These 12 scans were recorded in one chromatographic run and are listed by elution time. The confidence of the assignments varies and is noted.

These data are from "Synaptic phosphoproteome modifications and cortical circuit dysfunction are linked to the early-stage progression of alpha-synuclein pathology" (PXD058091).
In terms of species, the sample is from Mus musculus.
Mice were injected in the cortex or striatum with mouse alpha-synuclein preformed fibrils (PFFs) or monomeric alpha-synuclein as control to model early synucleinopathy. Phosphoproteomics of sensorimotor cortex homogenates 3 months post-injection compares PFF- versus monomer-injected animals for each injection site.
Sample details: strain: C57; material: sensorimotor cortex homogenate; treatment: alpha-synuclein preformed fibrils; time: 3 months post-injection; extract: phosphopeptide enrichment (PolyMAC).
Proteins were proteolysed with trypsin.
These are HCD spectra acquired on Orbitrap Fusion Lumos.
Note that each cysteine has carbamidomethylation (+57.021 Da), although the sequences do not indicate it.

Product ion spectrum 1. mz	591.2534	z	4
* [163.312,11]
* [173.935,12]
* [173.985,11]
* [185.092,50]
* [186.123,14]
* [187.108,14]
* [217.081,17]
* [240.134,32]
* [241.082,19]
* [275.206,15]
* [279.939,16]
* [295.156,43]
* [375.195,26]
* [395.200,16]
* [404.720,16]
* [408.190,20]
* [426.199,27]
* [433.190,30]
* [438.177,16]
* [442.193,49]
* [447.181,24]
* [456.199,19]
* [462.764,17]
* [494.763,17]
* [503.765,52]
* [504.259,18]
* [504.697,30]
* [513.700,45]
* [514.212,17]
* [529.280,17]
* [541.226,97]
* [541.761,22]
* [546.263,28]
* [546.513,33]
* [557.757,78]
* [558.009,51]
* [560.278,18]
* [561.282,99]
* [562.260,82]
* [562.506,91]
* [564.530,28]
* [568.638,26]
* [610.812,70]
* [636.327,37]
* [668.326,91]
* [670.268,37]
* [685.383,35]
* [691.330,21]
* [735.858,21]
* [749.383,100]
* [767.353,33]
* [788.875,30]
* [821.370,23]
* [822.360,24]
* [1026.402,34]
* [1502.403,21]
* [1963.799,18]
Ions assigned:
395.200	y3
749.383	y6
375.195	y6^2
503.765	y8^2
561.282	y9^2
610.812	y10^2
668.326	y11^2
685.383	y6-CH4SO
494.763	y8-H2O^2
529.280	y9-CH4SO^2
636.327	y11-CH4SO^2
788.875	y14-H3PO4^2
426.199	b4-H2O
541.226	b5-H2O
670.268	b6-H2O
Best hit: EGKEDEAS(+79.97)TDVDEKPKETM(+15.99)K
P(correct): 0.80
Could also be: EGKEDEAST(+79.97)DVDEKPKETM(+15.99)K 0.05
The doubt is over which residue is modified.

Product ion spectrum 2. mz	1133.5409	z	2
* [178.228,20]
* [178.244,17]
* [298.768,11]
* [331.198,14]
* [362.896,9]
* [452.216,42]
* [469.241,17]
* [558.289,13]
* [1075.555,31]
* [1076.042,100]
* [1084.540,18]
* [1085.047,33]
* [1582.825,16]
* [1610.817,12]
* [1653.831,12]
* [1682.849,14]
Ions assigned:
331.198	y3
558.289	b6
1610.817	b17
1582.825	a17
1084.540	precursor-H3PO4^2
1085.047	precursor-H3PO4^2+i
Best hit: TAAKGEATAERPGEAAVASS(+79.97)PSK
P(correct): 0.45
Could also be: TAAKGEATAERPGEAAVAS(+79.97)SPSK 0.10
The doubt is over which residue is modified.

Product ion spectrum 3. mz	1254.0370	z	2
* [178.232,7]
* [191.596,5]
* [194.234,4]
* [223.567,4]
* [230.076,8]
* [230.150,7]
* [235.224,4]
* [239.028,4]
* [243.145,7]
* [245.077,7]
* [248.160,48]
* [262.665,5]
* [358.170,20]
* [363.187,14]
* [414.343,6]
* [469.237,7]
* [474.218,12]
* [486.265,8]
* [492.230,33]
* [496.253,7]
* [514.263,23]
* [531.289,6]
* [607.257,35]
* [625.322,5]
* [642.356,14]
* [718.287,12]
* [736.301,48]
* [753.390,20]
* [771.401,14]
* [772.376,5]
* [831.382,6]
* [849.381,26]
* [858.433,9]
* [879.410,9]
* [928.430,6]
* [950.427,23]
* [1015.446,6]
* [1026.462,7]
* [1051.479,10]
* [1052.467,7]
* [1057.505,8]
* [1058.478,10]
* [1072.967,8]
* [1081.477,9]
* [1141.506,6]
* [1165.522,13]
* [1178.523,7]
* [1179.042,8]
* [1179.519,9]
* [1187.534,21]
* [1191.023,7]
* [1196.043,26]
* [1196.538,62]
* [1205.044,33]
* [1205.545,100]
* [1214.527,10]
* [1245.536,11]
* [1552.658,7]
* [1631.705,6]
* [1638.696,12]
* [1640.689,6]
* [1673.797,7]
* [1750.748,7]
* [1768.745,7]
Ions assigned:
248.160	y2
363.187	y3
492.230	y4
607.257	y5
736.301	y6
849.381	y7
950.427	y8
1051.479	y9
1165.522	y10
243.145	b2
358.170	b3
514.263	b5
642.356	b6
771.401	b7
858.433	b8
230.150	y2-H2O
474.218	y4-H2O
718.287	y6-H2O
831.382	y7-H2O
1638.696	y15-H3PO4
1026.462	y19-H3PO4^2
496.253	b5-H2O
753.390	b7-H2O
928.430	b9-NH3
1640.689	b15-H2O
1673.797	b16-H3PO4
1081.477	b20-H3PO4^2
486.265	a5
1205.044	precursor-H3PO4^2
1245.536	precursor-NH3^2
230.076	ND internal
245.077	ED internal
Best hit: KNDGVKESSES(+79.97)TNTTIEDEDTK
P(correct): 0.35
Could also be: KNDGVKESS(+79.97)ESTNTTIEDEDTK 0.30; KNDGVKESSEST(+79.97)NTTIEDEDTK 0.30
The doubt is over which residue is modified.

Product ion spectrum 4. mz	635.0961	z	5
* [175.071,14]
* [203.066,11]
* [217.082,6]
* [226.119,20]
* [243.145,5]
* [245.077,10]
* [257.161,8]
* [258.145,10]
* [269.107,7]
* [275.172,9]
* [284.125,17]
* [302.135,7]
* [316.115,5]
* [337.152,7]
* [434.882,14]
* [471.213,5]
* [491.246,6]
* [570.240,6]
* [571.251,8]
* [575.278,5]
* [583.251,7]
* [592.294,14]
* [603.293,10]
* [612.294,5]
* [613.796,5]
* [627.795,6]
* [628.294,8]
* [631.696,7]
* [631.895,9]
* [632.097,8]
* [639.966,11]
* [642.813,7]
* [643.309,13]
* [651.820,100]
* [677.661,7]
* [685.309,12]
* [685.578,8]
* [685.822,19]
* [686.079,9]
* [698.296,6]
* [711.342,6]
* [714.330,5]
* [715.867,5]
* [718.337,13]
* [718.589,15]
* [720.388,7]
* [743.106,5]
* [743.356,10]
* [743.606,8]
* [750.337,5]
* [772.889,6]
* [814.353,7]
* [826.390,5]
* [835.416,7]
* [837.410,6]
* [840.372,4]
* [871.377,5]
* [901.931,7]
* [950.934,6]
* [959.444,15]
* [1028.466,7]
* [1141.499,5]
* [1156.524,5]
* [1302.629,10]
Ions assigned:
275.172	y2
491.246	y4
592.294	y5
720.388	y6
835.416	y7
603.293	y11^2
1302.629	y12
651.820	y12^2
434.882	y12^3
715.867	y13^2
772.889	y14^2
837.410	y15^2
901.931	y16^2
959.444	y17^2
639.966	y17^3
677.661	y18^3
203.066	b2
302.135	b3
570.240	b5
698.296	b6
826.390	b7
471.213	b8^2
1141.499	b10
571.251	b10^2
627.795	b11^2
685.309	b12^2
814.353	b14^2
871.377	b15^2
257.161	y2-H2O
258.145	y2-NH3
642.813	y12-H2O^2
643.309	y12-NH3^2
950.934	y17-NH3^2
284.125	b3-H2O
175.071	a2
631.696	precursor-NH3^5
217.082	SE internal
243.145	NK internal
245.077	DE internal
269.107	MH internal
316.115	DEA internal
583.251	PGGQQD internal
628.294	b11^2+i
631.895	precursor-NH3^5+i
632.097	precursor-NH3^5+2i
Best hit: DSVMHQKDEALDEENKPGGQQDKTSEQK
P(correct): 0.99
Could also be: none

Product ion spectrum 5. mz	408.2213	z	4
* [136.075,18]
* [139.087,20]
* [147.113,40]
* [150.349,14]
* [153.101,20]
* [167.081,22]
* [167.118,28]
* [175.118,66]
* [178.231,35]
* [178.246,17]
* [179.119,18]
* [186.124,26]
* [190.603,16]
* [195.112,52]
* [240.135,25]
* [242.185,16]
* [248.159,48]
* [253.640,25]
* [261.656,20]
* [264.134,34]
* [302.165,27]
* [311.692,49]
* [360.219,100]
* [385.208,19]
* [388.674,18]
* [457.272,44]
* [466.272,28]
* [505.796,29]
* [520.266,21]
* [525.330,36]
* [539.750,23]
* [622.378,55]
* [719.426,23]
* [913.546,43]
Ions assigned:
175.118	y1
525.330	y4
622.378	y5
311.692	y5^2
719.426	y6
360.219	y6^2
913.546	y8
457.272	y8^2
505.796	y9^2
153.101	b2-H2O
261.656	b6-H3PO4^2
167.118	PP-CO internal
186.124	GK internal
195.112	PP internal
Best hit: IGGKS(+79.97)PPPPPPPPRR
P(correct): 0.90
Could also be: none

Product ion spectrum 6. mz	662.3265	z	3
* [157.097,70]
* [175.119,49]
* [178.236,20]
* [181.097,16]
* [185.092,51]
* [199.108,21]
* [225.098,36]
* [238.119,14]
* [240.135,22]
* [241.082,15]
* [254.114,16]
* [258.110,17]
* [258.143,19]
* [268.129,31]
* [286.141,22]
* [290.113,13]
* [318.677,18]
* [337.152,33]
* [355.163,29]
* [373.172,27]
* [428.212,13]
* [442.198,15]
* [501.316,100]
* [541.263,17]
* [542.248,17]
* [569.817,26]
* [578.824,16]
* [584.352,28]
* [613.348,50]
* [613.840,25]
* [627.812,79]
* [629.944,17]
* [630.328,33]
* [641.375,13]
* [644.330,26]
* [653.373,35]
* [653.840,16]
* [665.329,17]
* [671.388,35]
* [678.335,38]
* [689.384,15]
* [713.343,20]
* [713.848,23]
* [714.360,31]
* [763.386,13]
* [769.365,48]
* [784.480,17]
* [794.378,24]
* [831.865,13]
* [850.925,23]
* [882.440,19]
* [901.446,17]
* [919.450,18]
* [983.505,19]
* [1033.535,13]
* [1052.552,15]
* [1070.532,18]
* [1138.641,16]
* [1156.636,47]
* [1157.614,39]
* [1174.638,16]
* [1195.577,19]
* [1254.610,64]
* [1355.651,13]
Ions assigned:
175.119	y1
501.316	y4
769.365	y6
882.440	y7
983.505	y8
1070.532	y9
1254.610	y11
627.812	y11^2
1355.651	y12
678.335	y12^2
713.848	y13^2
763.386	y14^2
185.092	b2
286.141	b3
373.172	b4
584.352	y5-H3PO4
671.388	y6-H3PO4
784.480	y7-H3PO4
1156.636	y11-H3PO4
578.824	y11-H3PO4^2
268.129	b3-H2O
355.163	b4-H2O
442.198	b5-H2O
541.263	b6-H2O
713.343	b8-H2O
157.097	a2
258.143	a3
181.097	PT-H2O internal
199.108	PT internal
Best hit: SPTSSVATPSSTIST(+79.97)PTKR
P(correct): 0.98
Could also be: none

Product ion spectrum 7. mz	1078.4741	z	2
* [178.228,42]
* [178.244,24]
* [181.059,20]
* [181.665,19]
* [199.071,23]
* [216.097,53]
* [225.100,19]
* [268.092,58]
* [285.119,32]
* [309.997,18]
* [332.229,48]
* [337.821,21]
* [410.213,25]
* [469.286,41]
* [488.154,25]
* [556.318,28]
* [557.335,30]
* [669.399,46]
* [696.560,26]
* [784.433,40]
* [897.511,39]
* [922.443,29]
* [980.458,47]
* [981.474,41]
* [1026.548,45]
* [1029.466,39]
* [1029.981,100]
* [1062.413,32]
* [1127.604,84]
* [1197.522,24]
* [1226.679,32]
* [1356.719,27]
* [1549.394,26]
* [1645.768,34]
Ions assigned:
332.229	y3
469.286	y4
556.318	y5
669.399	y6
784.433	y7
897.511	y8
1026.548	y9
1127.604	y10
1226.679	y11
216.097	b2
199.071	b2-NH3
285.119	b3-H3PO4
1029.466	precursor-H3PO4^2
410.213	SHGK internal
Best hit: SQS(+79.97)ESSDEVTELDLSHGKK
P(correct): 0.55
Could also be: SQSESS(+79.97)DEVTELDLSHGKK 0.25; SQSES(+79.97)SDEVTELDLSHGKK 0.20
The doubt is over which residue is modified.

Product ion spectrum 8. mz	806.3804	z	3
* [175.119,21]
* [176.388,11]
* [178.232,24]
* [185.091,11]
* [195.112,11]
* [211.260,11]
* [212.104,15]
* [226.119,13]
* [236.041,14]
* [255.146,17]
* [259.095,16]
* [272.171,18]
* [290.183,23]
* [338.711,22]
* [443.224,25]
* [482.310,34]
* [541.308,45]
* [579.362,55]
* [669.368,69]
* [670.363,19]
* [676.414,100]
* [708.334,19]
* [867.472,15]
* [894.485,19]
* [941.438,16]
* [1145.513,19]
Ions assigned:
175.119	y1
272.171	y2
482.310	y4
579.362	y5
290.183	y5^2
676.414	y6
338.711	y6^2
541.308	b5
669.368	b6
894.485	b9
255.146	y2-NH3
195.112	PP internal
226.119	QP internal
Best hit: IVRGDQPGASGDNDDDEPPPLPR
P(correct): 0.90
Could also be: none

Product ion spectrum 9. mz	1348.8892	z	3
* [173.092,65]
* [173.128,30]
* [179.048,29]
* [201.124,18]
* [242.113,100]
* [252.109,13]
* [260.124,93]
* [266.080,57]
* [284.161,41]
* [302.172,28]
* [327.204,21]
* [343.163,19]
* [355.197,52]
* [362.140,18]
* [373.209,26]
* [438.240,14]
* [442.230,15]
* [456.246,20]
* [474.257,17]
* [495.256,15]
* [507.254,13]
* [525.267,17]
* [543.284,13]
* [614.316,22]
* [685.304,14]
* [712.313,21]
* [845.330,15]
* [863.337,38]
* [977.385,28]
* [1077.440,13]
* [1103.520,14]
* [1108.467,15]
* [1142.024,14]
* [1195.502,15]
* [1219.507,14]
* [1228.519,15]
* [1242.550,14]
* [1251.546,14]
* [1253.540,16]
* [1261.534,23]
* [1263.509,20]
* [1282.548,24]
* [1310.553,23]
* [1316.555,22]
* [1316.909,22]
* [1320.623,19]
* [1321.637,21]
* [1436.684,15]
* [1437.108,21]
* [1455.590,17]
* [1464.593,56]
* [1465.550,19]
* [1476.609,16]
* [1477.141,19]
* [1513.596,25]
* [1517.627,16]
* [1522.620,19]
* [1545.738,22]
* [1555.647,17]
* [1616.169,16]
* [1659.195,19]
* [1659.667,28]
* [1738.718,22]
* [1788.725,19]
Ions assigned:
179.048	y1
266.080	y2
863.337	y7
977.385	y8
1261.534	y11
173.092	b2
260.124	b3
373.209	b4
474.257	b5
1320.623	b14
1545.738	b16
845.330	y7-H2O
242.113	b3-H2O
355.197	b4-H2O
456.246	b5-H2O
543.284	b6-H2O
614.316	b7-H2O
1476.609	b29-NH3^2
173.128	SL-CO internal
201.124	SL internal
252.109	NH internal
284.161	SLT-H2O internal
302.172	SLT internal
362.140	TME internal
1321.637	b14+i
Best hit: TASLTSASSVDGSRPQPCAHSDSS(+79.97)EGMGQVNHTMEVSC
P(correct): 0.35
Could also be: TASLTSASSVDGSRPQPCAHS(+79.97)DSSEGMGQVNHTMEVSC 0.30; TASLTSASSVDGSRPQPCAHSDS(+79.97)SEGMGQVNHTMEVSC 0.20
The doubt is over which residue is modified.

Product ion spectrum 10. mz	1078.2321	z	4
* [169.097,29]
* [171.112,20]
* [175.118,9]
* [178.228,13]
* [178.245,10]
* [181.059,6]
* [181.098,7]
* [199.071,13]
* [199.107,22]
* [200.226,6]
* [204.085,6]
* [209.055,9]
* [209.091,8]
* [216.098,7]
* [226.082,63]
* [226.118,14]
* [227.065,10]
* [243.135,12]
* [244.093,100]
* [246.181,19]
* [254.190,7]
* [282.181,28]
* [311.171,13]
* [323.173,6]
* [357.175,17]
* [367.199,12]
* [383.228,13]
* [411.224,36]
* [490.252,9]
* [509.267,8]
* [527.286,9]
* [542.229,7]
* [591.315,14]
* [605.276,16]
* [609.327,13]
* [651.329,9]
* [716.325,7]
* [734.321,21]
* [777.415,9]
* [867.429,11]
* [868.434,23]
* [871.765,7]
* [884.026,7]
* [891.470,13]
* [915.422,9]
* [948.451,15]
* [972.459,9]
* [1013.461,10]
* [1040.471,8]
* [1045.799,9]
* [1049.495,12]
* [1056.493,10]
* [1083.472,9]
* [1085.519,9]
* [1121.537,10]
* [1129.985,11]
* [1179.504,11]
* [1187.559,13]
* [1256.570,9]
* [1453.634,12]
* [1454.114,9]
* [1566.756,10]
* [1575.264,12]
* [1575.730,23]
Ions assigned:
246.181	y2
490.252	y4
605.276	y5
734.321	y6
948.451	y8
1049.495	y9
1013.461	y18^2
244.093	b2
357.175	b3
226.082	b2-H2O
227.065	b2-NH3
216.098	a2
282.181	PAL internal
411.224	PALE internal
Best hit: ENIPT(+79.97)PALEPQTT(+79.97)VIHNPDGNKESTESSNTTIEDEDVK
P(correct): 0.10
Could also be: ENIPT(+79.97)PALEPQT(+79.97)TVIHNPDGNKESTESSNTTIEDEDVK 0.10; ENIPT(+79.97)PALEPQTTVIHNPDGNKESTES(+79.97)SNTTIEDEDVK 0.10; ENIPT(+79.97)PALEPQTTVIHNPDGNKESTESS(+79.97)NTTIEDEDVK 0.05
The doubt is over which residue is modified.

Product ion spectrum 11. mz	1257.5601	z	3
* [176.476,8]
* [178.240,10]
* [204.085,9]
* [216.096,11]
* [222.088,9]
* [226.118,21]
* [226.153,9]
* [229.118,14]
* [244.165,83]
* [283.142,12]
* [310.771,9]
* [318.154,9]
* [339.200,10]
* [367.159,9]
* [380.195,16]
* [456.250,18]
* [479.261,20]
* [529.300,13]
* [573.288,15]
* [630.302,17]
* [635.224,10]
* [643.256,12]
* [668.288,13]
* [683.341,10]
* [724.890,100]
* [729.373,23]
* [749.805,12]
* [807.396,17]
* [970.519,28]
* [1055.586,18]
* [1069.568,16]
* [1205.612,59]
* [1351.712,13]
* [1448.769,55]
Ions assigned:
244.165	y2
456.250	y4
630.302	y6
729.373	y7
970.519	y10
1069.568	y11
1351.712	y14
1448.769	y15
724.890	y15^2
229.118	b2
226.153	y2-H2O
339.200	PLQ internal
479.261	PPGQV internal
643.256	PGTEEE internal
Best hit: VETPGTEEEEEEEEAS(+79.97)PLQEPPGQVAGIVSSPDPK
P(correct): 0.50
Could also be: VET(+79.97)PGTEEEEEEEEASPLQEPPGQVAGIVSSPDPK 0.30; VETPGT(+79.97)EEEEEEEEASPLQEPPGQVAGIVSSPDPK 0.05
The doubt is over which residue is modified.

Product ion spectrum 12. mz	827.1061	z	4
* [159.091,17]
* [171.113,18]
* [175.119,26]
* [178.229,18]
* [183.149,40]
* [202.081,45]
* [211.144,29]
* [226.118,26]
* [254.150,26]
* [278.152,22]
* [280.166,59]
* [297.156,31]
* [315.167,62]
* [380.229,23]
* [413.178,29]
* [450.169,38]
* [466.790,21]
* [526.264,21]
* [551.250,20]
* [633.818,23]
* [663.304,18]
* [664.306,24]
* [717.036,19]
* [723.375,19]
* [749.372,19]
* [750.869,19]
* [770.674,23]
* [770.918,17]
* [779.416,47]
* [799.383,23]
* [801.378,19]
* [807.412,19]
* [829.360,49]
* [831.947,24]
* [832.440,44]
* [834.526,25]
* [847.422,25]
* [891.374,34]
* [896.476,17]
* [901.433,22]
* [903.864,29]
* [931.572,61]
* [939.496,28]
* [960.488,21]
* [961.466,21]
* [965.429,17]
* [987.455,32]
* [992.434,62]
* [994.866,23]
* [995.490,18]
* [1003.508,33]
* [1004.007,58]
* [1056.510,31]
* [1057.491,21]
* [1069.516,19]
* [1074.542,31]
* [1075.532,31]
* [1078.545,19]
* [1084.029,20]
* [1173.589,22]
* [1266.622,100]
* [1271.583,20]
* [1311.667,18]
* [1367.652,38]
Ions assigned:
663.304	y9
891.374	y13
829.360	b6
992.434	b7
903.864	y25-NH3^2
1271.583	b10-H3PO4
159.091	Imm-W
Best hit: HFTEQWYPVT(+79.97)LPTGSGGSGGMGSGGGGGSGGGSGGK
P(correct): 0.20
Could also be: HFTEQWYPVTLPTGSGGSGGMGS(+79.97)GGGGGSGGGSGGK 0.15; HFTEQWYPVTLPTGSGGS(+79.97)GGMGSGGGGGSGGGSGGK 0.10; HFTEQWYPVTLPTGS(+79.97)GGSGGMGSGGGGGSGGGSGGK 0.05
The doubt is over which residue is modified.